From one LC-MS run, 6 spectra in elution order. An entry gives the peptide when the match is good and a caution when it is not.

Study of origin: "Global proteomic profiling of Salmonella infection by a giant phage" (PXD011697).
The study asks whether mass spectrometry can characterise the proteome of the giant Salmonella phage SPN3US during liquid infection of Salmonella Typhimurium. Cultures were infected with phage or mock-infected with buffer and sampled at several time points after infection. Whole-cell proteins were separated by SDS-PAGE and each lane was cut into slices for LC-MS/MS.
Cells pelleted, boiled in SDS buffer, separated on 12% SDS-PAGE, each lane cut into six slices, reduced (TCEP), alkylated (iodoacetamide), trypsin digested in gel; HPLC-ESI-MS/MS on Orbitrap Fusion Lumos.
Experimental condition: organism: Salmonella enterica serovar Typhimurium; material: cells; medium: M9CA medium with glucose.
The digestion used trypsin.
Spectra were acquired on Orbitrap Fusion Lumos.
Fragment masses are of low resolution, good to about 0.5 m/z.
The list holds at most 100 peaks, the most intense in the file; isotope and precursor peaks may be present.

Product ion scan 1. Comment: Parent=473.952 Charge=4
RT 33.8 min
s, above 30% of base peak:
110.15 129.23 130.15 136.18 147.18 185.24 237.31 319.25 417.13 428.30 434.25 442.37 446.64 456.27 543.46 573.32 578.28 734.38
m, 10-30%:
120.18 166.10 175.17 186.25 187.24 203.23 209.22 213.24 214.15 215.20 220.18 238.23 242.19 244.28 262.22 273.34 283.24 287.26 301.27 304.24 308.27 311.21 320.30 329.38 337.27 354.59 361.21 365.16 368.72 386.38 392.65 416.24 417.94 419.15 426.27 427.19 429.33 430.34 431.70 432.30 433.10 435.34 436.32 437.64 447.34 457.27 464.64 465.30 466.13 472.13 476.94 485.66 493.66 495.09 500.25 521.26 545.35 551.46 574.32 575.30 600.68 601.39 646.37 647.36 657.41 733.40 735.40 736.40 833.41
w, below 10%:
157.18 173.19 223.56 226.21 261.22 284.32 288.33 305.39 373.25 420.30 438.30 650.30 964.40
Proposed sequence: VHAQHYFSDDNGSDGDK at M+1
Posterior probability: 99%
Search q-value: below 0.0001
Peak annotations: 147.18 -> y1 +K, 262.22 -> y2 +D, 319.25 -> y3 +G, 434.25 -> y4 +D, 521.26 -> y5 +S, 578.28 -> y6 +G, 237.31 -> b2 +VH, 308.27 -> b3 +A, 436.32 -> b4 +Q, 573.32 -> b5 +H, 287.26 -> b5^2+, 368.72 -> b6^2+ +Y, 442.37 -> b7^2+ +F, 543.46 -> b9^2+ +SD, 129.23 -> y1-18, 416.24 -> y4-18, 209.22 -> a2, 110.15 -> imm(H), 120.18 -> imm(F), 136.18 -> imm(Y), 435.34 -> y4 isotope, 574.32 -> b5 isotope

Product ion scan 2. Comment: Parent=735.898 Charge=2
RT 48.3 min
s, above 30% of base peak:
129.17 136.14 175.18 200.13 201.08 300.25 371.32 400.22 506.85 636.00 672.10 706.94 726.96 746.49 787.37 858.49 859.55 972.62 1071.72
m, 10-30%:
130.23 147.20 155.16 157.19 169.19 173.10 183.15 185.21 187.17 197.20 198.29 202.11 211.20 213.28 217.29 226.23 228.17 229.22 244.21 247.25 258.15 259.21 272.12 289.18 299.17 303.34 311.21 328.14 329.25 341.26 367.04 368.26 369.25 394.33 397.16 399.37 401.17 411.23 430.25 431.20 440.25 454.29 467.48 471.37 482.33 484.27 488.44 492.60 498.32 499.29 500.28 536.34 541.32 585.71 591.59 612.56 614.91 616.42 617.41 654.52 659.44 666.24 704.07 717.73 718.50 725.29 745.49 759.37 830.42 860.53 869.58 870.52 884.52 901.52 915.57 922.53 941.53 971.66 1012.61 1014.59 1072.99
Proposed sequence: AEAQVIIEQ[Deamidated]ANKR
Posterior probability: 90%
Could also be: AEAQVIIEQAN[Deamidated]KR (prob. 5%)
The peaks do not settle the modification site.
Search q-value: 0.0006
Peak annotations under the best match: 175.18 -> y1 +R, 303.34 -> y2 +K, 488.44 -> y4 +AN, 617.41 -> y5 +Q[Deamidated], 746.49 -> y6 +E, 859.55 -> y7 +I, 430.25 -> y7^2+, 972.62 -> y8 +I, 1071.72 -> y9 +V, 536.34 -> y9^2+, 636.00 -> y11^2+ +AQ, 201.08 -> b2 +AE, 272.12 -> b3 +A, 400.22 -> b4 +Q, 499.29 -> b5 +V, 157.19 -> y1-18, 183.15 -> b2-18, 482.33 -> b5-17, 173.10 -> a2, 244.21 -> a3, 471.37 -> y4-17 or a5, 726.96 -> precursor-18^2+, 860.53 -> y7 isotope

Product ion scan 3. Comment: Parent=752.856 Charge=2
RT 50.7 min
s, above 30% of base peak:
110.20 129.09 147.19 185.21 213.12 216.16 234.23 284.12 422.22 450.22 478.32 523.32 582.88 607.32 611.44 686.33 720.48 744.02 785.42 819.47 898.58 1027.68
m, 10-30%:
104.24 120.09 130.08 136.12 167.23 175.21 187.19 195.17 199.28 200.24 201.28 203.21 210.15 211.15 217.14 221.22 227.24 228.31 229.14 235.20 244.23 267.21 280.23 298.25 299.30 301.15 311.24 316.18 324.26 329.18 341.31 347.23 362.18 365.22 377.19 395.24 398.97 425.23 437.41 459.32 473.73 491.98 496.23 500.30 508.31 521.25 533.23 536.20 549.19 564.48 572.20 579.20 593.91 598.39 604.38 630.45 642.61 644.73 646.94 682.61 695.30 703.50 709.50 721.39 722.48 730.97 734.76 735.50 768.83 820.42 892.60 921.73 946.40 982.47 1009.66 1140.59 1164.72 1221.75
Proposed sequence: [Delta:H(2)C(2)]-DAAGHELVYTGMSK
Posterior probability: 85%
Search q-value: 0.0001
Peak annotations: 147.19 -> y1 +K, 234.23 -> y2 +S, 365.22 -> y3 +M, 422.22 -> y4 +G, 523.32 -> y5 +T, 686.33 -> y6 +Y, 785.42 -> y7 +V, 898.58 -> y8 +L, 1027.68 -> y9 +E, 1164.72 -> y10 +H, 582.88 -> y10^2+, 1221.75 -> y11 +G, 611.44 -> y11^2+, 646.94 -> y12^2+ +A, 682.61 -> y13^2+ +A, 213.12 -> b2 +[Delta:H(2)C(2)]-DA, 284.12 -> b3 +A, 341.31 -> b4 +G, 478.32 -> b5 +H, 607.32 -> b6 +E, 720.48 -> b7 +L, 819.47 -> b8 +V, 982.47 -> b9 +Y, 1140.59 -> b11 +TG, 129.09 -> y1-18, 216.16 -> y2-18, 347.23 -> y3-18, 195.17 -> b2-18, 185.21 -> a2, 450.22 -> y8^2+ or a5, 744.02 -> precursor-18^2+, 104.24 -> imm(M), 110.20 -> imm(H), 136.12 -> imm(Y), 721.39 -> b7 isotope, 820.42 -> b8 isotope

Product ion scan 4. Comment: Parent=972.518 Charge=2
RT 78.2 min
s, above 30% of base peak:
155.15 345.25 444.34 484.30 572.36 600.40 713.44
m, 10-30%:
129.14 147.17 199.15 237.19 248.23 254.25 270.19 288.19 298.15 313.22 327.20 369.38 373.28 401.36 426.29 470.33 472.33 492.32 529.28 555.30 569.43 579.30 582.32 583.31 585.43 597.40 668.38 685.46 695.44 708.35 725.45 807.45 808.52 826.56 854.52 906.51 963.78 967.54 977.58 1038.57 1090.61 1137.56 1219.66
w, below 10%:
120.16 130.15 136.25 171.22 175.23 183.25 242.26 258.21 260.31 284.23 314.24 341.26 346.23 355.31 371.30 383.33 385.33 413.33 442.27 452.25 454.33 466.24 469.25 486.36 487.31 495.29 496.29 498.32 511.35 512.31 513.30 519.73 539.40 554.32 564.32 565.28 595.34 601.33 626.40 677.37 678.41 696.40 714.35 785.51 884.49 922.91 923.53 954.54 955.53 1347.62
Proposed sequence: [Delta:H(2)C(2)]-VKDDLQELAVVESFPTK
Posterior probability: 85%
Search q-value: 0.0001
Peak annotations: 147.17 -> y1 +K, 248.23 -> y2 +T, 345.25 -> y3 +P, 492.32 -> y4 +F, 807.45 -> y7 +VES, 906.51 -> y8 +V, 977.58 -> y9 +A, 1090.61 -> y10 +L, 1219.66 -> y11 +E, 254.25 -> b2 +[Delta:H(2)C(2)]-VK, 369.38 -> b3 +D, 484.30 -> b4 +D, 597.40 -> b5 +L, 725.45 -> b6 +Q, 854.52 -> b7 +E, 967.54 -> b8 +L, 1038.57 -> b9 +A, 1137.56 -> b10 +V, 129.14 -> y1-18, 327.20 -> y3-18, 237.19 -> b2-17, 466.24 -> b4-18, 341.26 -> a3, 569.43 -> a5, 826.56 -> a7, 579.30 -> y5 or b5-18, 708.35 -> y6 or b6-17, 963.78 -> precursor-18^2+, 120.16 -> imm(F), 808.52 -> y7 isotope

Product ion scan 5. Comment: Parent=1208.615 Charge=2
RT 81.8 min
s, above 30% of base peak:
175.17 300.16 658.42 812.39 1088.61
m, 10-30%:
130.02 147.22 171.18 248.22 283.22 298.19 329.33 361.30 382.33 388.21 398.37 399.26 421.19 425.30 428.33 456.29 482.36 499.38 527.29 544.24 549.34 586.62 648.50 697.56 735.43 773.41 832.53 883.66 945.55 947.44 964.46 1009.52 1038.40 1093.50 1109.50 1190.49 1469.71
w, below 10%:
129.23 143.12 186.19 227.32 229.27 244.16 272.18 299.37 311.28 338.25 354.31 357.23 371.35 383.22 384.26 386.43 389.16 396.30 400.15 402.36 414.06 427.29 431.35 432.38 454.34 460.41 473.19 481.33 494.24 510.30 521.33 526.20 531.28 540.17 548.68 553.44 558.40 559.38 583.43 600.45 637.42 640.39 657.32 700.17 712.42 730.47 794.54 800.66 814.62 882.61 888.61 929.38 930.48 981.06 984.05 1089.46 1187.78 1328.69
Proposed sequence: GLEVGATGFDPK[Carbamidomethyl]VSLDDPEALTK
Posterior probability: 70%
Peak annotations: 147.22 -> y1 +K, 248.22 -> y2 +T, 361.30 -> y3 +L, 432.38 -> y4 +A, 658.42 -> y6 +PE, 773.41 -> y7 +D, 888.61 -> y8 +D, 1088.61 -> y10 +SL, 1187.78 -> y11 +V, 1469.71 -> y13 +PK[Carbamidomethyl], 735.43 -> y13^2+, 945.55 -> y17^2+, 981.06 -> y18^2+ +A, 1009.52 -> y19^2+ +G, 171.18 -> b2 +GL, 300.16 -> b3 +E, 399.26 -> b4 +V, 456.29 -> b5 +G, 527.29 -> b6 +A, 832.53 -> b9 +TGF, 947.44 -> b10 +D, 1328.69 -> b13 +PK[Carbamidomethyl]V, 129.23 -> y1-18, 640.39 -> y6-18, 929.38 -> b10-18, 143.12 -> a2, 272.18 -> a3, 371.35 -> a4, 428.33 -> a5, 499.38 -> a6, 600.45 -> a7, 657.32 -> a8, 1089.46 -> y10 isotope

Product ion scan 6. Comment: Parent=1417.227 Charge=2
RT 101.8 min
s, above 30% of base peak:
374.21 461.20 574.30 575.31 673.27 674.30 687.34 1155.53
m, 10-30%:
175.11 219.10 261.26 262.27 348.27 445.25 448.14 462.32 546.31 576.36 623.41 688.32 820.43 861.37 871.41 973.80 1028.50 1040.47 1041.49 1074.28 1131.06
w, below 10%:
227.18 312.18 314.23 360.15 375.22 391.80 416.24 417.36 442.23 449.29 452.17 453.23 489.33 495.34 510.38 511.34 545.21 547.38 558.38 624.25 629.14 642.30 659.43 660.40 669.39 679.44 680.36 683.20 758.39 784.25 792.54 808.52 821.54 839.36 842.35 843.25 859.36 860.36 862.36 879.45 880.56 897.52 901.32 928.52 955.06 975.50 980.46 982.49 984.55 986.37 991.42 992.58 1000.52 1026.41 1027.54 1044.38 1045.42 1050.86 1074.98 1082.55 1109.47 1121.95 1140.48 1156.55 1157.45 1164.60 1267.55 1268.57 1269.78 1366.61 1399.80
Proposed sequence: IIM[Oxidation]AEIPSPLGNITVIN[Deamidated]GYFPQGESR
Posterior probability: 90%
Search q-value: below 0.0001
Peak annotations: 175.11 -> y1 +R, 448.14 -> y4 +GES, 673.27 -> y6 +PQ, 820.43 -> y7 +F, 1040.47 -> y9 +GY, 1155.53 -> y10 +N[Deamidated], 1268.57 -> y11 +I, 1074.28 -> y20^2+, 1131.06 -> y21^2+ +I, 227.18 -> b2 +II, 374.21 -> b3 +M[Oxidation], 445.25 -> b4 +A, 574.30 -> b5 +E, 687.34 -> b6 +I, 871.41 -> b8 +PS, 669.39 -> b6-18, 546.31 -> a5, 659.43 -> a6, 375.22 -> b3 isotope, 449.29 -> y4 isotope, 575.31 -> b5 isotope, 674.30 -> y6 isotope, 688.32 -> b6 isotope, 821.54 -> y7 isotope, 1041.49 -> y9 isotope, 1156.55 -> y10 isotope